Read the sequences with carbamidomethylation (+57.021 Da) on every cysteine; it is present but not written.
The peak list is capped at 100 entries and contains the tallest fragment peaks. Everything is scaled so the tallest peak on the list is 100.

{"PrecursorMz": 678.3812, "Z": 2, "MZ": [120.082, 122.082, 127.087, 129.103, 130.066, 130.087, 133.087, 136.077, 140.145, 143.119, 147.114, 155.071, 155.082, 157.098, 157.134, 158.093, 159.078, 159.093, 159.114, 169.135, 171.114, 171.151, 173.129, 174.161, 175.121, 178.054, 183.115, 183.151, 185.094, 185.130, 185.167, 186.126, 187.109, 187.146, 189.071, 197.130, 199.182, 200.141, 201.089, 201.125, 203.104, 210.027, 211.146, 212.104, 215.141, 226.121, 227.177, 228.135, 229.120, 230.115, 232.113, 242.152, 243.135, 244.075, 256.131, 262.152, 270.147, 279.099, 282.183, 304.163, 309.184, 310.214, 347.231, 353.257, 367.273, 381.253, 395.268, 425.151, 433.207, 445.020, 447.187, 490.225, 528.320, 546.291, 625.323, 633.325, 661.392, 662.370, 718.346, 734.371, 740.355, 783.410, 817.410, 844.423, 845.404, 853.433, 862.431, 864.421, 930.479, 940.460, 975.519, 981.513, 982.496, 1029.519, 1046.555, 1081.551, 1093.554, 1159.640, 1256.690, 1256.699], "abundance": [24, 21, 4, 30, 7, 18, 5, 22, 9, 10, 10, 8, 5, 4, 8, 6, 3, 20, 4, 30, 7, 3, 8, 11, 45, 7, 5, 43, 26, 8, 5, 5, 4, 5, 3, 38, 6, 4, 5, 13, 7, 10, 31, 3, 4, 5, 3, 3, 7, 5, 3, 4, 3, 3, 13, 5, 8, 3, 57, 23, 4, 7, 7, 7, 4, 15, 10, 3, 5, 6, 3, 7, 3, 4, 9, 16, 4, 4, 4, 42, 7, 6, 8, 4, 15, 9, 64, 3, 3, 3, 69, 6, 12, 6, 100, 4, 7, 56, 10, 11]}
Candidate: VPLALQTSIEER, probability 0.99
Modifications: none; Chemical formula: C59H102N16O20; Mass error: +1.6 ppm; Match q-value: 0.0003; Observed mass: 1354.748 Da
Fragment annotation: 175.121 y1 | 304.163 y2 | 433.207 y3 | 546.291 y4 | 633.325 y5 | 734.371 y6 | 862.431 y7 | 975.519 y8 | 1046.555 y9 | 1159.640 y10 | 1256.690 y11 | 197.130 b2 | 310.214 b3 | 381.253 b4 | 158.093 y1-NH3 | 844.423 y7-H2O | 845.404 y7-NH3 | 1029.519 y9-NH3 | 169.135 a2 | 353.257 a4 | 157.134 int LA-CO | 173.129 int SI-CO | 183.115 int SI-H2O | 183.151 int PL-CO | 185.130 int LA | 201.125 int SI | 211.146 int PL | 212.104 int QT-H2O | 215.141 int IE-CO | 230.115 int QT | 242.152 int LQ | 243.135 int IE | 282.183 int PLA | 395.268 int PLAL

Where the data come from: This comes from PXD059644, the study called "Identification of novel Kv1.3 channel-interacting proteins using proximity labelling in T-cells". The sample analysed here came from Homo sapiens. Conditions of this sample: strain: Jurkat clone E6-1; material: cells; medium: RPMI-1640 with 10% FBS. The protease used was trypsin. The experiment used Q Exactive as its mass spectrometer. Fragments with a clear isotope pattern were recalculated as singly charged ions.